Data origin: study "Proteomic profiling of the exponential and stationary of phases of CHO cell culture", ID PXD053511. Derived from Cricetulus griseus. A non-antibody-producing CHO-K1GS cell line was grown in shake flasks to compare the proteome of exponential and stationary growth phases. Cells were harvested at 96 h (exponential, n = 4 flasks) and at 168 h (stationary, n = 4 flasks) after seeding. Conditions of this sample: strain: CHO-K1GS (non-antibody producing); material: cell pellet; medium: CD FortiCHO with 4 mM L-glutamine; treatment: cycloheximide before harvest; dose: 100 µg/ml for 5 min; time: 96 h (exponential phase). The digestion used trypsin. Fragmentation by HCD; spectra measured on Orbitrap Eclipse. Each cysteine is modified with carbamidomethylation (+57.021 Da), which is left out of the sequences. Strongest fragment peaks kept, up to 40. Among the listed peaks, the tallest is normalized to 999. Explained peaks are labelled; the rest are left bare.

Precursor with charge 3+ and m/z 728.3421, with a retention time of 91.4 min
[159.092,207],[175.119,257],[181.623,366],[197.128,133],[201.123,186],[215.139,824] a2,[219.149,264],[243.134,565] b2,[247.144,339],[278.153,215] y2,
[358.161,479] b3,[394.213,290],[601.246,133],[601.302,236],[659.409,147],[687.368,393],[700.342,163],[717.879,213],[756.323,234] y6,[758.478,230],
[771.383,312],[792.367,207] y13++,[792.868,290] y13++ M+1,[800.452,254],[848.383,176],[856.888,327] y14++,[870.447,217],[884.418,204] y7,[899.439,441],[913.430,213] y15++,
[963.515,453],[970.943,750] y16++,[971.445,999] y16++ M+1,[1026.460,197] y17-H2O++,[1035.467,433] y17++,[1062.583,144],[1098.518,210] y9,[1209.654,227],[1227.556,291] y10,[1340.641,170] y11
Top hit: IEDLENEIEDVKSDFEMK
Est. probability: 99%
Modified residues: none | Precursor error: +2.6 ppm | Matched intensity: 53% | Bond coverage: 11 of 17 | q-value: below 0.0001 | Measured neutral mass: 2182.004 Da | Residues whose order the peaks leave open: N6-E7, D10-V11, S13-E16, M17-K18
Likely also present: VFFVYIGGESPLK (2+, m/z 728.40): 247.144 = b2 | 394.213 = b3 | 687.368 = y7 | 800.452 = y8 | 963.515 = y9 | 1062.583 = y10 | 1209.654 = y11